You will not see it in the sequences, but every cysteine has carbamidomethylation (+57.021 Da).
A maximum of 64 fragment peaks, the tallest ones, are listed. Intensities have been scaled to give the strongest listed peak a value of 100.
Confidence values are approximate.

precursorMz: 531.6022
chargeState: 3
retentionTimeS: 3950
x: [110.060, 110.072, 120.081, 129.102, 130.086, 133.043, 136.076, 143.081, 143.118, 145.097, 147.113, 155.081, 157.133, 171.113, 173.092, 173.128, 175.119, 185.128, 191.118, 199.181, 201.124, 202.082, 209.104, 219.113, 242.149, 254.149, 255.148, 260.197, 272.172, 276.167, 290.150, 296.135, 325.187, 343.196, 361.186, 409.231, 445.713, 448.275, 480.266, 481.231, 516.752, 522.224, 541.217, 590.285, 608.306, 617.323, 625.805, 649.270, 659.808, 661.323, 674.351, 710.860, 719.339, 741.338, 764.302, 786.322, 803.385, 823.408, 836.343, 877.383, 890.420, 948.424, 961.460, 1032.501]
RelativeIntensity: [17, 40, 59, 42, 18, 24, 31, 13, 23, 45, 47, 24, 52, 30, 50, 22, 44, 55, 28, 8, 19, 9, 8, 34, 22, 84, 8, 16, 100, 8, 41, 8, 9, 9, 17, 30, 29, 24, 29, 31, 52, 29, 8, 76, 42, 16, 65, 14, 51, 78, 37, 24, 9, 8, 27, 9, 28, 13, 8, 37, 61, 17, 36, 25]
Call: ATVAAFAASEGHAHPR
Confidence in the match: 0.99
Modifications: none
Formula: C69H105N23O21
Explained intensity: 68%
Bond coverage: 13 of 15
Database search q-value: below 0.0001
From protein: Protein lin-7 homolog B (TRIADDRAFT_61629, B3SBI5)
Measured neutral mass: 1591.785 Da
Fragment annotation: 272.172 [y2], 254.149 [b3-H2O], 661.323 [b14^2+], 590.285 [y11^2+], 625.805 [y12^2+], 890.420 [y8], 120.081 [imm. F], 516.752 [y10^2+], 173.092 [b2], 145.097 [a2], 175.119 [y1], 290.150 [internal AAF], 110.072 [imm. H], 674.351 [y6], 961.460 [y9], 219.113 [internal AF], 481.231 [y9^2+], 409.231 [y3], 171.113 [internal VA], 480.266 [y4], 445.713 [y8^2+], 803.385 [y7], 191.118 [internal AF-CO], 1032.501 [y10], 155.081 [b2-H2O], 710.860 [y14^2+], 143.118 [internal VA-CO], 242.149 [internal VAA], 173.128 [internal TV-CO], 201.124 [internal TV], 361.186 [internal AAFA], 617.323 [y5], 143.081 [internal AA], 343.196 [b4], 325.187 [b4-H2O], 209.104 [internal HA], 255.148 [y2-NH3]

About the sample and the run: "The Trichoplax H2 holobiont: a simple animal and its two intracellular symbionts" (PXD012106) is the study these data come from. The material is from Trichoplax sp. H2. Recorded for this sample: material: whole animals. Protease: trypsin. Precursors were fragmented using HCD; instrument: Q Exactive.